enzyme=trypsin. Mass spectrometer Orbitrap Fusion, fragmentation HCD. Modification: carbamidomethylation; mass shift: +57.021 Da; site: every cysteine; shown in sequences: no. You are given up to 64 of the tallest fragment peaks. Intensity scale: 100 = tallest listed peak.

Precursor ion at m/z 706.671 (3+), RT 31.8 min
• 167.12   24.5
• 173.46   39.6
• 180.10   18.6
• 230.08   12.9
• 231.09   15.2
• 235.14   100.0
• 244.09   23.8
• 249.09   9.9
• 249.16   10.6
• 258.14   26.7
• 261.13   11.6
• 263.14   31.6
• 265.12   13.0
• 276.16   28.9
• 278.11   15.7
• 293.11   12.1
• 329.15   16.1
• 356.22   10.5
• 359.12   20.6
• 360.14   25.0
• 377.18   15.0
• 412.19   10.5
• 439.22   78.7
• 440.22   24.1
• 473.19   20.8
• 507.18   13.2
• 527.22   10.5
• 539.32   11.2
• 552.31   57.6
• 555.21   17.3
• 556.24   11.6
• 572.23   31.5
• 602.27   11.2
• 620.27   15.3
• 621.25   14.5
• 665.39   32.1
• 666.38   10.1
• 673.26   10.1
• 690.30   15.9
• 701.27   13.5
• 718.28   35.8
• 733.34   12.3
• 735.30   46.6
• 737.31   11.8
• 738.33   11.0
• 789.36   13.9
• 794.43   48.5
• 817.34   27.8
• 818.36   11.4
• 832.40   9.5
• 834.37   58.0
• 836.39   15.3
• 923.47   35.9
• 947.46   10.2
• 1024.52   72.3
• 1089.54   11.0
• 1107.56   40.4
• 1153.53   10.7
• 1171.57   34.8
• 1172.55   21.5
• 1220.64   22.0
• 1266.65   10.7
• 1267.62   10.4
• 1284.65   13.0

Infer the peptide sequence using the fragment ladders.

The precursor at m/z 706.671, charge 3+, has a neutral mass of 2116.991 Da.

Series: y; read from: C-terminus; start: water plus a proton (19.018):
y2 276.16: +257.14 = possibly E + K, or R + T
y3 439.22: +163.06 = Y
y4 552.31: +113.09 = L/I
y5 665.39: +113.08 = L/I
y6 794.43: +129.04 = E
y7 923.47: +129.04 = E
y8 1024.52: +101.05 = T
y9 1171.57: +147.05 = M(+15.99)
y10 1284.65: +113.08 = L/I
Taking the last y ion from MH+ leaves 833.35 = an unread stretch

b series (read from the N-terminus; start 1.007, a proton):
b2 263.14: +262.13 = possibly V + Y
b3 377.18: +114.04 = N
b5 621.25: +244.07 = possibly D + E, or M(+15.99) + P
b6 735.30: +114.05 = N
b7 834.37: +99.07 = V
b8 947.46: +113.09 = L/I

What the steps support is [262.13]N[244.07]NVLM[Oxidation]TEELLY[257.14]; they leave the rest open. Any L could be I.

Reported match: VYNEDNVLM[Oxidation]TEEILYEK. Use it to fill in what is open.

VY weighs 262.132, for the gap of 262.13.
ED weighs 244.070, for the gap of 244.07.
EK weighs 257.138, for the gap of 257.14.
Total: 2116.987 Da calculated, 2116.991 Da from the precursor.

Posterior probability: 0.99
Assigned peaks: 230.08 = internal-DN, 235.14 = a2, 244.09 = internal-NE, 249.09 = internal-M[Oxidation]T, 258.14 = y2-18, 261.13 = internal-LM[Oxidation], 263.14 = b2, 265.12 = internal-YE-28, 276.16 = y2, 278.11 = internal-YN, 293.11 = internal-YE, 329.15 = internal-DNV, 356.22 = internal-EIL, 359.12 = internal-NED, 377.18 = b3, 439.22 = y3, 552.31 = y4, 621.25 = b5, 665.39 = y5, 735.30 = b6, 794.43 = y6, 817.34 = b7-17, 834.37 = b7, 923.47 = y7, 947.46 = b8, 1024.52 = y8, 1107.56 = y9-64, 1153.53 = y9-18, 1171.57 = y9, 1220.64 = y10-64, 1266.65 = y10-18, 1267.62 = y10-17, 1284.65 = y10